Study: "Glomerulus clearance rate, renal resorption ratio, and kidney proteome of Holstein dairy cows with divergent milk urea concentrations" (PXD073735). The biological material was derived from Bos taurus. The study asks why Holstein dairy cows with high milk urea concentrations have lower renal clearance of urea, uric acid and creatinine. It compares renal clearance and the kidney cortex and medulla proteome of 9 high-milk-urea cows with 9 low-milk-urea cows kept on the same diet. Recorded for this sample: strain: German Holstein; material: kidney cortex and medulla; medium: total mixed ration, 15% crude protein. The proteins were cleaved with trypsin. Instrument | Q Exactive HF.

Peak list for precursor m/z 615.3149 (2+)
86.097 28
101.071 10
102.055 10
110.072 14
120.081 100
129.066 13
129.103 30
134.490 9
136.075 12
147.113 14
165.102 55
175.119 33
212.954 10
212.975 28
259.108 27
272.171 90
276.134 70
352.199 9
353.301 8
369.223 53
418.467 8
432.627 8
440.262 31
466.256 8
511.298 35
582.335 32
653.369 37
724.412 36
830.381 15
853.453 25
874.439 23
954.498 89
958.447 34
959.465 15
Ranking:
* FQTEAAAAAPPR | 0.99
Modifications: none
Theoretical neutral mass: 1228.6200 Da
Precursor mass error: -3.9 ppm
Cleavages seen: 10 of 11
Species: Bos taurus
Observed mass: 1228.615 Da
Order taken from the database: F1-Q2
Annotated peaks:
imm(F)	120.081
y2	272.171
y10	954.498
b2	276.134
y3	369.223
y7	653.369
y8	724.412
y5	511.298
y1	175.119
y6	582.335
y4	440.262
b2-NH3	259.108
y9	853.453
imm(E)	102.055
imm(Q)	101.071
y3-NH3	352.199